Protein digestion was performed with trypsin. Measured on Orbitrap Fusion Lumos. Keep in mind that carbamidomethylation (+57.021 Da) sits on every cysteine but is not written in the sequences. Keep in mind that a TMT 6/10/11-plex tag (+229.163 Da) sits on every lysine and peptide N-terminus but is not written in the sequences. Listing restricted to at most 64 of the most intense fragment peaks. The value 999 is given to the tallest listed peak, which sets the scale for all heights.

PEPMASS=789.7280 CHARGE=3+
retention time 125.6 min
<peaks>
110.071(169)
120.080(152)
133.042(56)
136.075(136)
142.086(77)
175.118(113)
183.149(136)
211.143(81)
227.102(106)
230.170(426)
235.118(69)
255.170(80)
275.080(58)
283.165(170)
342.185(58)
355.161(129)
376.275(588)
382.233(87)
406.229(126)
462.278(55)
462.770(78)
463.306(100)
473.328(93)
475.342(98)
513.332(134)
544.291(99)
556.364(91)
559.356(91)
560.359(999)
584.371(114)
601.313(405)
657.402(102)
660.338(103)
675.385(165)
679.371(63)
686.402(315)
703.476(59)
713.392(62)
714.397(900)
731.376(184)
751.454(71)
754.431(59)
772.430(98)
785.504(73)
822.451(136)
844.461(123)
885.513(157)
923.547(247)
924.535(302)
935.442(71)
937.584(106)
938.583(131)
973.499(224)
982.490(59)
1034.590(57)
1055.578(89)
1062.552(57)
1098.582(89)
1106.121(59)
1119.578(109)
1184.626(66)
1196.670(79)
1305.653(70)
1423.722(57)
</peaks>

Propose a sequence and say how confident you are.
{"EANGLPIMESNCFDPSK": "99%"}

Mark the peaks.
120.080 -> immonium F; 133.042 -> immonium C(cam); 183.149 -> int. LP-CO; 211.143 -> int. LP; 230.170 -> whole tag; 275.080 -> int. NC; 342.185 -> int. PIM; 376.275 -> y1; 463.306 -> y2; 544.291 -> b3; 560.359 -> y3; 601.313 -> b4; 675.385 -> y4; 686.402 -> a5; 714.397 -> b5; 822.451 -> y5; 924.535 -> b7; 982.490 -> y6; 1055.578 -> b8; 1184.626 -> b9

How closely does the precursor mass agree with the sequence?
Compared with the calculated m/z (789.7290), the error amounts to -1.3 ppm.

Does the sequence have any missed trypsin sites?
No missed sites.

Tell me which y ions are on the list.
y1, y2, y3, y4, y5 and y6.

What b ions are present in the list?
b3, b4, b5, b7, b8 and b9.